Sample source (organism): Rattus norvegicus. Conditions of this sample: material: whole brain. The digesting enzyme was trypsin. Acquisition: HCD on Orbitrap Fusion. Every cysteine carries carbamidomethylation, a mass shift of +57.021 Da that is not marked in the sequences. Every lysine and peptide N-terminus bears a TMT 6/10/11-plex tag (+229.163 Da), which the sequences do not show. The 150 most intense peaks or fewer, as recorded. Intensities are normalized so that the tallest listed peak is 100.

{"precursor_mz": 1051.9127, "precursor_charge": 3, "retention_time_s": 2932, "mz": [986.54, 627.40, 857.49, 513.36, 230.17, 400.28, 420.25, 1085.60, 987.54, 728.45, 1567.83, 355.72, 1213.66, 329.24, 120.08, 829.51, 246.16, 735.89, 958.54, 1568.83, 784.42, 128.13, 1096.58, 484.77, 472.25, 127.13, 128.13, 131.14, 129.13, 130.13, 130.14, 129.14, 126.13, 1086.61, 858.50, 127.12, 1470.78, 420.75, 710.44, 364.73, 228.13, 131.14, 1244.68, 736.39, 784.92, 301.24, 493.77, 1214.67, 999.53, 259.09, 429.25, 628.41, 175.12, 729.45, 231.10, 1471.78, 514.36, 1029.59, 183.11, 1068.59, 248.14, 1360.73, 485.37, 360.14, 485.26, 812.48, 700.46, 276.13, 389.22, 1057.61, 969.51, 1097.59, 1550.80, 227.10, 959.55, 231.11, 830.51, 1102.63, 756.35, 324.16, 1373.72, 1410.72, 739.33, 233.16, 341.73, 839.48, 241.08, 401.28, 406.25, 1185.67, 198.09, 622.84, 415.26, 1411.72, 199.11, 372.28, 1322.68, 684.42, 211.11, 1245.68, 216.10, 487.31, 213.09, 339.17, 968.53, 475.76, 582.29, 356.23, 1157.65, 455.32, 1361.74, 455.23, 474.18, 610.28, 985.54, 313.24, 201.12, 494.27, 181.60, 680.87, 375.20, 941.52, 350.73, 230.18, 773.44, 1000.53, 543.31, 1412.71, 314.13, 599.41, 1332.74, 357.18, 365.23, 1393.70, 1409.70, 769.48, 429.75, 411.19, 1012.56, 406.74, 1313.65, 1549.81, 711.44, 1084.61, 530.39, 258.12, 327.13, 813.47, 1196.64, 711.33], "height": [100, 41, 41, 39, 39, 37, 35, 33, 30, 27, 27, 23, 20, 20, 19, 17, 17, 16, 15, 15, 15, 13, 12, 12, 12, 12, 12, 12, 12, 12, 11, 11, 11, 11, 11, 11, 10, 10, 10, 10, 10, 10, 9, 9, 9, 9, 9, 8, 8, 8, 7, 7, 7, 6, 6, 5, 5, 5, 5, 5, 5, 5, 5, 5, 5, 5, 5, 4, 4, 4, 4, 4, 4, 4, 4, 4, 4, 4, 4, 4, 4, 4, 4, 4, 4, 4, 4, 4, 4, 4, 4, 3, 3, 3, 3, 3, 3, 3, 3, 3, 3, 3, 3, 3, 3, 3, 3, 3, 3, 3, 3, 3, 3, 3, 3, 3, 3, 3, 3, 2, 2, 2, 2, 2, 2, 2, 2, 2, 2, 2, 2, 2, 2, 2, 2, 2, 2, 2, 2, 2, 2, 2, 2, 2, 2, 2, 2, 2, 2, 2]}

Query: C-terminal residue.
R = arginine.

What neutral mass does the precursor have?
The neutral mass is 3152.716 Da, from (m/z − 1.00728) × 3.

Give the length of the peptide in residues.
Residues: 24.

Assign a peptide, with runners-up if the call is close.
VAINTEEVQFLIPPESQAEKPEAR
Conf.: confident
Other contenders: none

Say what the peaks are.
y_1 at 175.12 | y_2 at 246.16 | y_3 at 375.20 | y_4 at 472.25 | y_5 at 829.51 | y_5++ at 415.26 | y_7 at 1029.59 | y_8 at 1157.65 | y_9 at 1244.68 | y_9++ at 622.84 | y_10 at 1373.72 | y_11 at 1470.78 | y_11++ at 735.89 | y_12 at 1567.83 | y_12++ at 784.42 | b_1 at 329.24 | b_2 at 400.28 | b_3 at 513.36 | b_4 at 627.40 | b_5 at 728.45 | b_6 at 857.49 | b_7 at 986.54 | b_8 at 1085.60 | b_9 at 1213.66 | b_10 at 1360.73 | y_4-NH3 at 455.23 | y_5-NH3 at 812.48 | y_6-NH3 at 941.52 | y_7-NH3 at 1012.56 | y_12-H2O at 1549.81 | y_12-NH3 at 1550.80 | b_5-H2O at 710.44 | b_6-H2O at 839.48 | b_7-H2O at 968.53 | b_7-NH3 at 969.51 | b_9-NH3 at 1196.64 | b_20-H2O++ at 1332.74 | a_1 at 301.24 | a_2 at 372.28 | a_3 at 485.37 | a_4 at 599.41 | a_5 at 700.46 | a_7 at 958.54 | a_8 at 1057.61 | a_9 at 1185.67 | int(NT-H2O) at 198.09 | int(PE-CO) at 199.11 | int(TE-H2O) at 213.09 | int(NT) at 216.10 | int(PE) at 227.10 | int(IN) at 228.13 | int(TE) at 231.10 | int(EE-H2O) at 241.08 | int(QF-CO) at 248.14 | int(EE) at 259.09 | int(QF) at 276.13 | int(PES) at 314.13 | int(PPE) at 324.16 | int(EVQ-H2O) at 339.17 | int(EVQ) at 357.18 | int(TEE) at 360.14 | int(QFL) at 389.22 | int(PPES) at 411.19 | int(KP) at 455.32 | int(NTEE) at 474.18 | int(EK) at 487.31 | int(PPESQA) at 610.28 | Imm-F at 120.08 | intact tag at 230.17 | reporter at 126.13 | reporter at 127.12 | reporter at 127.13 | reporter at 128.13 | reporter at 128.13 | reporter at 129.13 | reporter at 129.14 | reporter at 130.13 | reporter at 130.14 | reporter at 131.14 | reporter at 131.14 | b_2 isotope at 401.28 | b_3 isotope at 514.36 | b_4 isotope at 628.41 | b_5-H2O isotope at 711.44 | b_5 isotope at 729.45 | y_11++ isotope at 736.39 | y_12++ isotope at 784.92 | y_5 isotope at 830.51 | b_6 isotope at 858.50 | a_7 isotope at 959.55 | b_7 isotope at 987.54 | b_8 isotope at 1086.61 | b_9 isotope at 1214.67 | y_9 isotope at 1245.68 | b_10 isotope at 1361.74 | y_11 isotope at 1471.78 | y_12 isotope at 1568.83

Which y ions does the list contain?
y1, y2, y3, y4, y5, y7, y8, y9, y10, y11 and y12.

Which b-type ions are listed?
b1, b2, b3, b4, b5, b6, b7, b8, b9 and b10.

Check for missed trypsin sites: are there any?
No, none.

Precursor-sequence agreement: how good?
m/z calculated: 1051.9114. Resulting error: +1.3 ppm.